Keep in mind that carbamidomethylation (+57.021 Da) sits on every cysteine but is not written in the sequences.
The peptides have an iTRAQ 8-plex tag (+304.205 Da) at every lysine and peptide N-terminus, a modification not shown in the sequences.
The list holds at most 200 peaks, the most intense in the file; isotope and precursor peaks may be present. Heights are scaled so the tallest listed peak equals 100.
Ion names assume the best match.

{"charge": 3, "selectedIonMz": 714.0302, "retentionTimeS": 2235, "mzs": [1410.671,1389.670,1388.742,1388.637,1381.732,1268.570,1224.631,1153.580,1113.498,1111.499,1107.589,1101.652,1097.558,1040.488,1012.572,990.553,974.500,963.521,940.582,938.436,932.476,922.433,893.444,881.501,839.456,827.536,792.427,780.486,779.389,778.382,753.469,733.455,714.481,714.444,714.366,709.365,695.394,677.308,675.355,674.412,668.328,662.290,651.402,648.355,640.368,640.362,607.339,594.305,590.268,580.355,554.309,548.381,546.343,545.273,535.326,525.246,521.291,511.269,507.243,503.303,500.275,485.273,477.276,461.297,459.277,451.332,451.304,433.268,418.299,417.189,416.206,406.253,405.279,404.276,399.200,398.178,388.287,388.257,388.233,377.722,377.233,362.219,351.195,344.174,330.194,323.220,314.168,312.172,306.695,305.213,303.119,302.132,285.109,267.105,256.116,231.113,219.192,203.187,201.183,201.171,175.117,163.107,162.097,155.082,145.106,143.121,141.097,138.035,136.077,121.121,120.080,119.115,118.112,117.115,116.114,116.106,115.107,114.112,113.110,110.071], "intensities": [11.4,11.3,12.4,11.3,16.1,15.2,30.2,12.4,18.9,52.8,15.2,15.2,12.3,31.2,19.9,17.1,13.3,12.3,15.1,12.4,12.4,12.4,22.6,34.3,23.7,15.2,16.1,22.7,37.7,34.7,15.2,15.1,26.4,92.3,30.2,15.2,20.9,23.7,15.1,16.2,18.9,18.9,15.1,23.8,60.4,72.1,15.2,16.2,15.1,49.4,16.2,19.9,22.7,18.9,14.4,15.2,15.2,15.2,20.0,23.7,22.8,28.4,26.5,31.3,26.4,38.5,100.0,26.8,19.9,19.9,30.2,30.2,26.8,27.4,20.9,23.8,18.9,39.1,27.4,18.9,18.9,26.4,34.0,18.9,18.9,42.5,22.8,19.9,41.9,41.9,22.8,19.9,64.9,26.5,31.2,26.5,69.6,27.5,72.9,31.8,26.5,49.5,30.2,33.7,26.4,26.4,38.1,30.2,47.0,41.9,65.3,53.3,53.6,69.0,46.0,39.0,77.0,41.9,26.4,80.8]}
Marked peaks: 175.117 -> y1; 521.291 -> y4; 778.382 -> y7; 1040.488 -> y9; 1111.499 -> y10; 406.253 -> b1; 503.303 -> b2; 640.368 -> b3; 753.469 -> b4; 377.233 -> b4^2+; 974.500 -> b15-H2O^2+; 110.071 -> immonium H; 136.077 -> immonium Y; 305.213 -> intact tag; 113.110 -> reporter; 114.112 -> reporter; 115.107 -> reporter; 116.106 -> reporter; 116.114 -> reporter; 117.115 -> reporter; 118.112 -> reporter; 119.115 -> reporter; 121.121 -> reporter
Candidate peptides:
1. TPHIYLAFDGAEQFAR	high, 98%
PTMs: only the fixed ones | Precursor error: -17.2 ppm | Share of listed intensity explained: 27% | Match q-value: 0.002 | Stretches of unproven order: Y5-L6, F8-D9, G10-E12, Q13-A15

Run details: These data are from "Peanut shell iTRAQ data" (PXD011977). Derived from Arachis hypogaea. Conditions of this sample: run type: fraction series; material: shell; extract: high-pH reversed-phase peptide fraction; itraq channels: mixed treatment conditions. Proteins were proteolysed with trypsin. Instrument of acquisition: TripleTOF 5600.